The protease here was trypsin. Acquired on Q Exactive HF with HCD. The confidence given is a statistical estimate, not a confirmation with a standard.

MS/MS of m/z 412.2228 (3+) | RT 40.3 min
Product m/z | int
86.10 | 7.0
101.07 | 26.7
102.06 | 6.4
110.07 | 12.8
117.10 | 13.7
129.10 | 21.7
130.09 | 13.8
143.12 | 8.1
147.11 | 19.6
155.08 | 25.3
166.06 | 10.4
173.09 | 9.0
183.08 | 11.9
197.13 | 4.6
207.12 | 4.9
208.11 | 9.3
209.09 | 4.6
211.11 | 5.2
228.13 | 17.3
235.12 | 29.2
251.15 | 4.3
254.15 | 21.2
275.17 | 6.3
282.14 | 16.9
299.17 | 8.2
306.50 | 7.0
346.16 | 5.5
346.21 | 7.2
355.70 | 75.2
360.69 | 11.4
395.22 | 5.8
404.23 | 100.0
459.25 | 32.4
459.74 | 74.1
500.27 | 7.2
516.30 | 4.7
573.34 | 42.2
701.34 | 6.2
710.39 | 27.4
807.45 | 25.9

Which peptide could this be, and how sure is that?
EAVQPHLNAGAK, 0.99

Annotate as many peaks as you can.
147.11 [y1+ +K], 275.17 [y3+ +GA], 346.21 [y4+ +A], 573.34 [y6+ +LN], 710.39 [y7+ +H], 355.70 [y7++], 807.45 [y8+ +P], 404.23 [y8++], 129.10 [y1-H2O+], 130.09 [y1-NH3+], 459.74 [y9-NH3++], 183.08 [b2-H2O+], 282.14 [b3-H2O+], 102.06 [a1+], 173.09 [a2+], 207.12 [internal PH-CO], 228.13 [internal VQ], 235.12 [internal PH], 251.15 [internal HL], 299.17 [internal AVQ], 86.10 [immonium L/I], 101.07 [immonium Q], 110.07 [immonium H]

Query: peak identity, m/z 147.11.
For m/z 147.11, the assignment is y1+: the last residue (K), charge 1+.

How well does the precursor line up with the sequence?
m/z (calc) = 412.2228; error = 0.0 ppm.

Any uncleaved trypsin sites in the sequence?
The peptide contains none.

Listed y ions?
y1, y3, y4, y6, y7 and y8.